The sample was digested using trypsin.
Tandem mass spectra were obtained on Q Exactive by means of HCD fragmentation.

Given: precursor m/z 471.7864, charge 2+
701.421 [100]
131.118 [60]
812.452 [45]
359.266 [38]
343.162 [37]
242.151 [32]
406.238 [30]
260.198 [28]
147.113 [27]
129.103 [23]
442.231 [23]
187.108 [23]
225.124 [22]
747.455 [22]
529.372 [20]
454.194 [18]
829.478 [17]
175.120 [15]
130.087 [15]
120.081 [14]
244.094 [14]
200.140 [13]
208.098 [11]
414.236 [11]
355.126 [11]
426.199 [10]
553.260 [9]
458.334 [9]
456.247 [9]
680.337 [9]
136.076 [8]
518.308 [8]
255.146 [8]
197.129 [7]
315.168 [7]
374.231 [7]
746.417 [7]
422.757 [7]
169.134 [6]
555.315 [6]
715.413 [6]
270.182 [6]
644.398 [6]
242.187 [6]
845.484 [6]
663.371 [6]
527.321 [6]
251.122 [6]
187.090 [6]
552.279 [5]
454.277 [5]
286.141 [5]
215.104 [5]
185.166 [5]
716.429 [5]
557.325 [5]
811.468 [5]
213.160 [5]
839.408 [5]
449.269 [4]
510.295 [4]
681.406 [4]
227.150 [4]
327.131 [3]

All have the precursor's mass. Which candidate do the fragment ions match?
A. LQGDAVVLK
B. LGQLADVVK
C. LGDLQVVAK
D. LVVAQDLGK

Final answer: A, LQGDAVVLK.

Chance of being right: 99%
Labelled peaks:
- y1, 147.113
- y2, 260.198
- y3, 359.266
- y4, 458.334
- y5, 529.372
- y6, 644.398
- y7, 701.421
- y8, 829.478
- b2, 242.151
- y1-H2O, 129.103
- y1-NH3, 130.087
- y2-H2O, 242.187
- y8-H2O, 811.468
- y8-NH3, 812.452
- y8-H2O++, 406.238
- b2-NH3, 225.124
- internal VL-CO, 185.166
- internal VL, 213.160
- internal GDA, 244.094
- internal AVV, 270.182
- internal DAV, 286.141
- internal GDAV, 343.162